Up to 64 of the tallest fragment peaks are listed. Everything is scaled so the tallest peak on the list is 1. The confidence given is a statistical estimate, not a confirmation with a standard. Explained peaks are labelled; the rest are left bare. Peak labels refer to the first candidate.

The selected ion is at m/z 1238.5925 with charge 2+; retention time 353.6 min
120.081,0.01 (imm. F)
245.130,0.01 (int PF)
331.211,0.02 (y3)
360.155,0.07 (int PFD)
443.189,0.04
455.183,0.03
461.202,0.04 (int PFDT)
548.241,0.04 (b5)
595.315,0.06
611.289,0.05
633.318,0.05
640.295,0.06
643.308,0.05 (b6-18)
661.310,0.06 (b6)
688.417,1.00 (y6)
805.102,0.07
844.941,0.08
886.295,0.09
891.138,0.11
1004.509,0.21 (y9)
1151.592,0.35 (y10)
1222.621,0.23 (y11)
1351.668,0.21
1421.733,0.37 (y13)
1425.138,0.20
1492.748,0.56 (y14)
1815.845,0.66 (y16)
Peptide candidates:
1. SPFDTLYC[Carbamidomethyl]AAQAFSNDPFLGVR (0.90)
Elemental formula: C112H162N28O34S
Theoretical neutral mass: 2475.1529 Da
Precursor mass error: +7.1 ppm
Bonds covered: 9 of 21
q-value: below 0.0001
Precursor neutral mass: 2475.170 Da

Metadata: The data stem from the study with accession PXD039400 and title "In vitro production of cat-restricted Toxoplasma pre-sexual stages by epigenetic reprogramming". The study covers Homo sapiens and Toxoplasma gondii RH. The sample: strain: RH AP2XII-1 mAID / AP2XI-2 mAID; material: infected human foreskin fibroblast cells; genotype: AP2XII-1 and AP2XI-2 conditional double knockdown (auxin-inducible degron); treatment: indole-3-acetic acid (AP2 depletion); time: 48 h; medium: DMEM with 10% fetal bovine serum. The protein sample was treated with trypsin for digestion. Mass spectrometer used: Q Exactive HF.